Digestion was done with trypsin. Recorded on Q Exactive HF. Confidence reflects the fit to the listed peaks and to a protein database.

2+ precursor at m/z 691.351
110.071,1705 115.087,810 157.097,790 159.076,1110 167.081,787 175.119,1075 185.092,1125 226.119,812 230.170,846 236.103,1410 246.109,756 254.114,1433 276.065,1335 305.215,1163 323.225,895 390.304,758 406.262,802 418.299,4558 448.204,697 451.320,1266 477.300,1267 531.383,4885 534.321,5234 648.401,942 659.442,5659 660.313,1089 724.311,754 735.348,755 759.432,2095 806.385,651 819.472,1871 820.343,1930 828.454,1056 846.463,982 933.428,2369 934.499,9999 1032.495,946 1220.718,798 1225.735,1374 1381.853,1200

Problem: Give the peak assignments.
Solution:
| m/z | ion |
|---|---|
| 448.20 | y5 |
| 418.30 | b1 +(+304.21)-L |
| 531.38 | b2 +L |
| 659.44 | b3 +Q |
| 819.47 | b4 +C(+57.02) |
| 934.50 | b5 +D |
| 159.08 | y2-18 |
| 246.11 | y3-18 |
| 390.30 | a1 |
| 157.10 | internal PS-28 |
| 167.08 | internal PS-18 |
| 185.09 | internal PS |
| 276.07 | internal C(+57.02)D |
| 305.22 | whole tag |

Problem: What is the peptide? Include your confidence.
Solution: (+304.21)-LLQC(+57.02)DPSSAS
Estimated confidence: 0.99

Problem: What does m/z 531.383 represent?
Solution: The ion b2 gives the peak at m/z 531.383; it corresponds to the first 2 residues (LL), charge 1+.